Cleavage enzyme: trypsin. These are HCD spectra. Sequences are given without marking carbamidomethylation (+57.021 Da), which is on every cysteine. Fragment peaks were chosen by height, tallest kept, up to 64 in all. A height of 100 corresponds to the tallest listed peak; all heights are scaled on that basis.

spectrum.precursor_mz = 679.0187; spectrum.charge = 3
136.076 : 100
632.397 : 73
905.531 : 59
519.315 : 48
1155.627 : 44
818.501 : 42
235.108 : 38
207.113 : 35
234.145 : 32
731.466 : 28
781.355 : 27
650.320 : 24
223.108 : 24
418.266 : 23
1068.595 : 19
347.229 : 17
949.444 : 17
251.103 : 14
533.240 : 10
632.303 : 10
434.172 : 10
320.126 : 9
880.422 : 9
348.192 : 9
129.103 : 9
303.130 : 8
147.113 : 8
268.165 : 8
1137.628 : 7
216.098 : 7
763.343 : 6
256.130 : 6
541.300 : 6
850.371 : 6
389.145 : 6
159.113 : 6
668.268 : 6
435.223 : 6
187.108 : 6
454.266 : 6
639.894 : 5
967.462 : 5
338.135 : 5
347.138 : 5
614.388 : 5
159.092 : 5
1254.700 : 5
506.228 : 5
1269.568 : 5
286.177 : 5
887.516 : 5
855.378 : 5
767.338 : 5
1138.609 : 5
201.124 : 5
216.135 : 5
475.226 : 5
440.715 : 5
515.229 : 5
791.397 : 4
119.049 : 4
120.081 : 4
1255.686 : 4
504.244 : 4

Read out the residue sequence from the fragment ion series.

Taking the precursor at m/z 679.0187 with its charge of 3+, we get a neutral mass of 2034.034 Da.

We read the y series from the C-terminus, starting from water plus a proton (19.018):
y1 147.113: +128.095 = K
y2 234.145: +87.032 = S
y3 347.229: +113.084 = L/I
y4 418.266: +71.037 = A
y5 519.315: +101.049 = T
y6 632.397: +113.082 = L/I
y7 731.466: +99.069 = V
y8 818.501: +87.035 = S
y9 905.531: +87.030 = S
y10 1068.595: +163.064 = Y
y11 1155.627: +87.032 = S
y12 1254.700: +99.073 = V
Last y ion to whole peptide (MH+): 780.34 = unidentified residues

For the b series, read from the N-terminus and start from a proton (1.007):
b2 235.108: +234.101 = a gap that could be A + Y, or F + S, or H + P
b3 348.192: +113.084 = L/I
b4 435.223: +87.031 = S
b6 650.320: +215.097 = a gap that could be N + T, or Q + S
b7 781.355: +131.035 = M
b8 880.422: +99.067 = V
b9 967.462: +87.040 = S

Reading, N- to C-terminus: <234.101>LS<215.097>MVSYSSVLTALSK (unresolved stretches are given as masses). Read L as L or I.

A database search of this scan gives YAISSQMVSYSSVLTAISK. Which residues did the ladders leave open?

- YA: calculated 234.100, observed 234.101
- SQ: calculated 215.091, observed 215.097
The whole peptide comes to 2034.034 Da, against 2034.034 measured.

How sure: firm, 99%
Ion assignments:
136.08	imm(Y)
632.40	y6
905.53	y9
519.32	y5
1155.63	y11
818.50	y8
235.11	b2
207.11	a2
234.15	y2
731.47	y7
781.36	b7
650.32	b6
223.11	int SY-CO
418.27	y4
1068.60	y10
347.23	y3
949.44	b9-H2O
251.10	int SY
632.30	b6-H2O
434.17	int SSQM
320.13	int SYS-H2O
880.42	b8
348.19	b3
129.10	y1-H2O
303.13	int SSQ
147.11	y1
268.17	int LTA-H2O
216.10	int SQ
763.34	b7-H2O
159.11	int VS-CO
435.22	b4
187.11	int VS
967.46	b9
338.14	int SYS
347.14	int SQM
614.39	y6-H2O
1254.70	y12
286.18	int LTA
887.52	y9-H2O
1138.61	y11-NH3
201.12	y4-NH3²⁺
216.14	y2-H2O
504.24	b5-H2O